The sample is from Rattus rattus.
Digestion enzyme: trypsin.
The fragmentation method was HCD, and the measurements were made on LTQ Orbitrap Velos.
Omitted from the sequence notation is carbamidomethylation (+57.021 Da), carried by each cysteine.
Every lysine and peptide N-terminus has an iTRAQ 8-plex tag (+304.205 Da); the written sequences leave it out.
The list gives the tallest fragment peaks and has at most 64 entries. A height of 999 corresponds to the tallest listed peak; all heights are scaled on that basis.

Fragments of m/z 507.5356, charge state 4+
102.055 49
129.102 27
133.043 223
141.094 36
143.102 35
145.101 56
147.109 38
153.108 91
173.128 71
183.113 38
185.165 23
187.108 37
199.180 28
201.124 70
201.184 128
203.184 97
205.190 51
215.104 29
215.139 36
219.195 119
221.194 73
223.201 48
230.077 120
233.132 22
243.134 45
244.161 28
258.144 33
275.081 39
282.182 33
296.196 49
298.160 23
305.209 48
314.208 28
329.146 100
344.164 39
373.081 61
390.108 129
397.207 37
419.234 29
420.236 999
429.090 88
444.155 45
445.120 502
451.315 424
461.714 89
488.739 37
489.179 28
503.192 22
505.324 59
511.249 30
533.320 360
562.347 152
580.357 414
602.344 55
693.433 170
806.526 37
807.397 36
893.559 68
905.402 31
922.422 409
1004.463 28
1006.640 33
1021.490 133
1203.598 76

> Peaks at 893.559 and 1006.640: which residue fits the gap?
Gap of 113.081 observed, consistent with residue mass 113.084 for leucine or isoleucine (L/I).

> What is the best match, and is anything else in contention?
{"DICNDVLSLLEK": "99%"}

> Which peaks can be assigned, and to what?
ion	m/z
y1+	451.315
y2+	580.357
y3+	693.433
y4+	806.526
y5+	893.559
y6+	1006.640
b1+	420.236
b2+	533.320
b4+	807.397
b5+	922.422
b6+	1021.490
y2-H2O+	562.347
b5-NH3+	905.402
b6-NH3+	1004.463
b8-H2O+	1203.598
a2+	505.324
int(LS-CO)	173.128
int(LS-H2O)	183.113
int(DV-CO)	187.108
int(LS)	201.124
int(DV)	215.104
int(LE-CO)	215.139
int(ND)	230.077
int(LE)	243.134
int(CN)	275.081
int(LSL-H2O)	296.196
int(LSL)	314.208
int(NDV)	329.146
int(CND)	390.108
int(CNDV)	489.179
int(ICND)	503.192
E immonium	102.055
C(cam) immonium	133.043
tag ion	305.209

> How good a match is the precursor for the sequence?
Error -4.8 ppm vs. calculated m/z 507.5380.

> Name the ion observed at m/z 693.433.
m/z 693.433 is assigned as y3+, that is, the last 3 residues (LEK), charge 1+.

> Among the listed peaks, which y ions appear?
y1, y2, y3, y4, y5 and y6.